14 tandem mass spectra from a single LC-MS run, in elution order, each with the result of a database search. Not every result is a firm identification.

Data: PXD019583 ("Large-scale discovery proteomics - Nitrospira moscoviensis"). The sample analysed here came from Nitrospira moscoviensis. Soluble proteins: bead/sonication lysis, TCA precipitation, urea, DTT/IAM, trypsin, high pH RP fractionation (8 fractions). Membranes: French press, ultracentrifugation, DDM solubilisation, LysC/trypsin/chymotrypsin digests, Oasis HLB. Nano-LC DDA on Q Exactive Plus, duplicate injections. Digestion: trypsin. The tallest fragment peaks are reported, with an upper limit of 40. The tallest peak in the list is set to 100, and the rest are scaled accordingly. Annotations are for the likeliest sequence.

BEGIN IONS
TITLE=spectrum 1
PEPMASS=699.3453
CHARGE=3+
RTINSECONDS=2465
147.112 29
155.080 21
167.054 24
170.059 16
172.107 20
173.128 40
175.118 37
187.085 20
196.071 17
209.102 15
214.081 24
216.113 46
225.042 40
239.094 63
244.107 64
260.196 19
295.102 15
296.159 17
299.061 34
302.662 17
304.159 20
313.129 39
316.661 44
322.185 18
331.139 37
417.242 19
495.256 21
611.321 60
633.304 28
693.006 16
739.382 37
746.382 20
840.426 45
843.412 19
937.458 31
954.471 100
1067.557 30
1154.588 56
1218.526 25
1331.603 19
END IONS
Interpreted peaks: 147.112 is y1, 172.107 is a2, 260.196 is y2, 296.159 is b3-NH3, 316.661 is b6-H2O 2+, 322.185 is internal AHL, 495.256 is b5-H2O, 633.304 is b6-NH3, 693.006 is parent-NH3 3+, 746.382 is b7-NH3, 843.412 is y7, 1218.526 is y11, 1331.603 is y12
Peptide matches:
1. QALEAHLLSGC[Carbamidomethyl]ASC[Carbamidomethyl]HQALK selected as M+2	85%

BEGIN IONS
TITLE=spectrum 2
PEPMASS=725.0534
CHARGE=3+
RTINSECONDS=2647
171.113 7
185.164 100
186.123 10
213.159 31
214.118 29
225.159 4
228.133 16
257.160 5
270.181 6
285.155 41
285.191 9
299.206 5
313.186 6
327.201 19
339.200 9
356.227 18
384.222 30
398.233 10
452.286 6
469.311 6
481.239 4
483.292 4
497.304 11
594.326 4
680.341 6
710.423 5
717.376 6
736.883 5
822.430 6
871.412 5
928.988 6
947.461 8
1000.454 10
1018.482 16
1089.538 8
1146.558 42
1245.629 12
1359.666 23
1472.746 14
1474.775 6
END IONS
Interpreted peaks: 185.164 is a2, 213.159 is b2, 1245.629 is y11
Peptide matches:
1. LVADGKTNKEIANNLDLSEK selected as M+1	50%

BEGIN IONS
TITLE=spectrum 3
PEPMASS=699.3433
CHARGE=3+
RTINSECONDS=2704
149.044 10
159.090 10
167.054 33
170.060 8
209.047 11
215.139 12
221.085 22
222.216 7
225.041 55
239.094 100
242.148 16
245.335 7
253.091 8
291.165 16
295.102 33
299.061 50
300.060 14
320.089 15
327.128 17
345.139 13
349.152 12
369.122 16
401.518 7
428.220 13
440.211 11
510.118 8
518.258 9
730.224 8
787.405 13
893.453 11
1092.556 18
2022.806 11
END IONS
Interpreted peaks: 291.165 is y3, 327.128 is b4-H2O, 345.139 is b4, 428.220 is y4, 440.211 is b5-H2O, 893.453 is y9, 1092.556 is y11
Peptide matches:
1. AGDTILGM[Oxidation]DLAQGGHLTHGSK selected as M+1	90%

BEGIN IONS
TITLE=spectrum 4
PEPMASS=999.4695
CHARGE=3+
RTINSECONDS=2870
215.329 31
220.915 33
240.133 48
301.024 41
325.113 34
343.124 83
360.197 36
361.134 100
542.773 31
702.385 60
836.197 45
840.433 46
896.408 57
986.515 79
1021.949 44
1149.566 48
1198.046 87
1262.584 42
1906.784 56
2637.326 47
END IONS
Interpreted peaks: 240.133 is internal PAA, 343.124 is b4-H2O, 360.197 is y3, 361.134 is b4, 702.385 is y6, 986.515 is y8, 1021.949 is y17 2+, 1149.566 is y9, 1198.046 is y21 2+, 1262.584 is b23 2+
Peptide matches:
1. DSGTIKPAAIHN[Deamidated]GEGTC[Carbamidomethyl]HYFHQTINAR	70%

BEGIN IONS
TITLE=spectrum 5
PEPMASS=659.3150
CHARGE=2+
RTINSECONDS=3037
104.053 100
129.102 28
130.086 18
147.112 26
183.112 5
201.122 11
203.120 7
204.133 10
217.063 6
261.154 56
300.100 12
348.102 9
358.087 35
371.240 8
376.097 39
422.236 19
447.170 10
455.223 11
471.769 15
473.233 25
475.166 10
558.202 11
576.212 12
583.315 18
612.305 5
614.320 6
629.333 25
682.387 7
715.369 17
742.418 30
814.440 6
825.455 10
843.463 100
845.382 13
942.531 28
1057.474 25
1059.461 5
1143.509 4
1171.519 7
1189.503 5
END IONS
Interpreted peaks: 104.053 is imm M, 129.102 is y1-H2O, 130.086 is y1-NH3, 147.112 is y1, 183.112 is internal VT-H2O, 201.122 is internal VT, 204.133 is y2, 217.063 is a2, 261.154 is y3, 348.102 is a3, 358.087 is b3-H2O, 371.240 is internal TLR, 376.097 is b3, 422.236 is y8 2+, 447.170 is a4, 455.223 is y5-H2O, 471.769 is y9 2+, 473.233 is y5, 475.166 is b4, 558.202 is b5-H2O, 576.212 is b5, 612.305 is y6-NH3, 629.333 is y6, 742.418 is y7, 825.455 is y8-H2O, 843.463 is y8, 942.531 is y9, 1057.474 is b9, 1171.519 is b11
Peptide matches:
1. C[Pyro-carbamidomethyl]TMVTLRPDGGK	70%

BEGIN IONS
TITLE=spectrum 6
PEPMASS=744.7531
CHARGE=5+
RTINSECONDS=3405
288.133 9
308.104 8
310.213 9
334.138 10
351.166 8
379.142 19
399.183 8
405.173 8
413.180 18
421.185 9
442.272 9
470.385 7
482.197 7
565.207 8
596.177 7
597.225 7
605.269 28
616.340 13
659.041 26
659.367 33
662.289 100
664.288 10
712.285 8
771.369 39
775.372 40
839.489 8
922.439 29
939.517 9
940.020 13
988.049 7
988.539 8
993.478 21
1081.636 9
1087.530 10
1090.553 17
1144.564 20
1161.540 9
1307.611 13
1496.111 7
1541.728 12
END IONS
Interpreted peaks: 310.213 is internal PIV, 405.173 is internal YGPS, 413.180 is b8-H2O 2+, 421.185 is internal ADPH, 442.272 is y4, 616.340 is y6, 771.369 is y15 2+, 1087.530 is y11, 1144.564 is y12, 1161.540 is y23 2+, 1307.611 is y13, 1541.728 is y15
Peptide matches:
1. IHDAGM[Oxidation]TTSSAPIVAIDAHSADPHYGPSATDSSPIGR selected as M+1	60%

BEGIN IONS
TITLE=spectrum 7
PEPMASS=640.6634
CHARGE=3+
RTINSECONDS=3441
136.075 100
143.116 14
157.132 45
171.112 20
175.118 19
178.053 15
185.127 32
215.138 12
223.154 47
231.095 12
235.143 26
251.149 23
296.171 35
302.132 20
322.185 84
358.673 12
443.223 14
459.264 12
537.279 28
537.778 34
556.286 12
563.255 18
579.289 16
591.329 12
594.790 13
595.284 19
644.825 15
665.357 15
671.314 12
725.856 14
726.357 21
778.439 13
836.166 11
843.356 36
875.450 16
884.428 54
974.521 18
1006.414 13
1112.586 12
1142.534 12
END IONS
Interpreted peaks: 175.118 is y1, 223.154 is a2, 251.149 is b2, 302.132 is internal TEA, 322.185 is y2, 358.673 is y6 2+, 563.255 is internal PAHAAD, 579.289 is y5, 665.357 is b6, 778.439 is b7, 884.428 is y8
Peptide matches:
1. HITEALIAADPAHAADFR selected as M+1	90%

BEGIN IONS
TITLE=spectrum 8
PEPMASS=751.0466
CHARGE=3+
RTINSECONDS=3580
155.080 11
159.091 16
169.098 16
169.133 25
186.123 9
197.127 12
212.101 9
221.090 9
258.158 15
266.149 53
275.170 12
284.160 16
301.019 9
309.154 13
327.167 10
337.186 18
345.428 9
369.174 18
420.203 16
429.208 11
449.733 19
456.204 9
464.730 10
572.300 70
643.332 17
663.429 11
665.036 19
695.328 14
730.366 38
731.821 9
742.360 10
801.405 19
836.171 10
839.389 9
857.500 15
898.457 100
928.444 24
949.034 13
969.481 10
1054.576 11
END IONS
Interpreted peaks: 159.091 is imm W, 169.098 is internal AP, 169.133 is internal PV-CO, 186.123 is y2-H2O, 197.127 is internal PV, 258.158 is a2, 266.149 is internal PVS-H2O, 275.170 is y3, 284.160 is internal PVS, 327.167 is internal SAAP, 369.174 is internal APAE, 449.733 is y10 2+, 572.300 is y6, 643.332 is y7, 730.366 is y8, 801.405 is y9, 839.389 is b9-H2O, 898.457 is y10, 928.444 is b10, 969.481 is y11
Peptide matches:
1. WVDAGAVSAAPVSAAPASAPAEAGK	90%

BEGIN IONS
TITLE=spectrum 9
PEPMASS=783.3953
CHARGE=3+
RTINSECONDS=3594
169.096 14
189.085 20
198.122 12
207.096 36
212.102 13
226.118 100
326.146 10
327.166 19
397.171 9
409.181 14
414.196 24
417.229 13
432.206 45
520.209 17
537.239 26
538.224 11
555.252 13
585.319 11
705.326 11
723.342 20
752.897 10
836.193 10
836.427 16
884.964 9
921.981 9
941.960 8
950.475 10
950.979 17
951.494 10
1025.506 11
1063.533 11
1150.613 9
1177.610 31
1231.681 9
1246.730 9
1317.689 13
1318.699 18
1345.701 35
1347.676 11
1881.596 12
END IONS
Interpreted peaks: 189.085 is y2-H2O, 207.096 is y2, 212.102 is b3, 326.146 is b5, 327.166 is internal TQP, 409.181 is b6-H2O, 414.196 is y4-H2O, 432.206 is y4, 537.239 is b7-H2O, 538.224 is b7-NH3, 555.252 is b7, 705.326 is b9-H2O, 723.342 is b9, 836.427 is b18 2+, 884.964 is b19 2+
Peptide matches:
1. GPGGGTQPAPAPYRPPIGPM[Oxidation]PQTS selected as M+1	90%

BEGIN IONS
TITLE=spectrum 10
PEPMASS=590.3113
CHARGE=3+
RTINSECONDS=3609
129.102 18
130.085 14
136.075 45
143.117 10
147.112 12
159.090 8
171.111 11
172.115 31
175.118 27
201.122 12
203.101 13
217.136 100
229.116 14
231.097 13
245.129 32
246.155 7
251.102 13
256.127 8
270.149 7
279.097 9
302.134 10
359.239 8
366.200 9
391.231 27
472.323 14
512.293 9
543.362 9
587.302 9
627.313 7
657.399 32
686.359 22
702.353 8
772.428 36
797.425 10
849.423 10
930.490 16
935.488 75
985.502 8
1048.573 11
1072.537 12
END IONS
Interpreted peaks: 175.118 is y1, 201.122 is a2, 229.116 is b2, 512.293 is y4, 627.313 is y5, 797.425 is y7, 985.502 is y9, 1072.537 is y10
Peptide matches:
1. LDVPTGLSSTGLDTHVR selected as M+1	90%

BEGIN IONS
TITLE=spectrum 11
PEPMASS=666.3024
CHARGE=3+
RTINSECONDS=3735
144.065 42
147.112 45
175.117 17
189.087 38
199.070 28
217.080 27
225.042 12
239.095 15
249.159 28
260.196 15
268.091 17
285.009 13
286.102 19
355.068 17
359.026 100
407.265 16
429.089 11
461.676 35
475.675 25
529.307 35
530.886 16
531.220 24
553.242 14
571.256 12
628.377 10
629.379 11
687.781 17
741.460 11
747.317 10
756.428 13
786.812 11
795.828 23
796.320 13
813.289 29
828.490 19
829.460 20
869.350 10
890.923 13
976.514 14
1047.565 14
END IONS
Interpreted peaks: 147.112 is y1, 189.087 is a2, 199.070 is b2-H2O, 217.080 is b2, 260.196 is y2, 286.102 is b3-H2O, 407.265 is y3, 475.675 is b9 2+, 786.812 is b15-H2O 2+, 795.828 is b15 2+, 813.289 is b8, 829.460 is y7, 869.350 is b16 2+, 890.923 is y16 2+, 976.514 is y8, 1047.565 is y9
Peptide matches:
1. DTSEAETGHAFGHLDFLK + a sodium ion in place of a proton (+21.982 Da) (site open)	40%

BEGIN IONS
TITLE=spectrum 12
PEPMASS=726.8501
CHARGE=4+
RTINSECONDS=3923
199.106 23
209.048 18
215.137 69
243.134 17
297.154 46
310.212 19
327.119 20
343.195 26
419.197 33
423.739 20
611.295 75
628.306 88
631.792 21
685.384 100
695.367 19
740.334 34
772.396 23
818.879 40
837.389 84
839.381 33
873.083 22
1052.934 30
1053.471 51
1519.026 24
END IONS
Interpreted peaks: 215.137 is internal IE-CO, 243.134 is internal IE, 297.154 is internal PAQ, 343.195 is y6 2+, 419.197 is b7-NH3 2+, 628.306 is b5, 631.792 is b10 2+, 685.384 is y6, 818.879 is b14-H2O 2+, 837.389 is b7-NH3
Peptide matches:
1. IRNEDPERHDFGSTMFDGIPAQIEK selected as M+2	60%

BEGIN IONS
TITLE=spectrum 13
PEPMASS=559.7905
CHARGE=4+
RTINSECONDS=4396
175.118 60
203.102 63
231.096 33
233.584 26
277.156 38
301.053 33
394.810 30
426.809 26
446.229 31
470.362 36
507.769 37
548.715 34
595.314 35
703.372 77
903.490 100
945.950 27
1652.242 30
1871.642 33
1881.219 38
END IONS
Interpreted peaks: 175.118 is y1, 203.102 is a2, 231.096 is b2, 507.769 is y9-NH3 2+, 595.314 is y11 2+, 703.372 is y6, 903.490 is y8
Peptide matches:
1. TESTLSNTLVSAQSLADDVKR selected as M+1	90%

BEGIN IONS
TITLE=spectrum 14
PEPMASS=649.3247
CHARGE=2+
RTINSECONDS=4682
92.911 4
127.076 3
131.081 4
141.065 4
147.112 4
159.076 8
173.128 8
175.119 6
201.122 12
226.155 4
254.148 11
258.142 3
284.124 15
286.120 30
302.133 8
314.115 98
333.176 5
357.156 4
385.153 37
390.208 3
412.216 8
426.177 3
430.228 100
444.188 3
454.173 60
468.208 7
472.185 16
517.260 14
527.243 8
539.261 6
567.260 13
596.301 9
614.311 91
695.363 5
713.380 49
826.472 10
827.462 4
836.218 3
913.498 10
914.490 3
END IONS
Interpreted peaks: 131.081 is internal AS-CO, 141.065 is internal AS-H2O, 147.112 is y1, 159.076 is internal AS, 173.128 is internal SI-CO, 201.122 is internal SI, 258.142 is y2-H2O, 284.124 is internal PGE, 286.120 is a3, 314.115 is b3, 333.176 is y3, 357.156 is a4, 385.153 is b4, 412.216 is y4-H2O, 430.228 is y4, 444.188 is a5, 454.173 is b5-H2O, 468.208 is internal PSPGE, 472.185 is b5, 517.260 is y5, 567.260 is b6-H2O, 596.301 is y6-H2O, 614.311 is y6, 695.363 is y7-H2O, 713.380 is y7, 826.472 is y8, 913.498 is y9
Peptide matches:
1. C[Pyro-carbamidomethyl]GLASIVPSPGEK	70%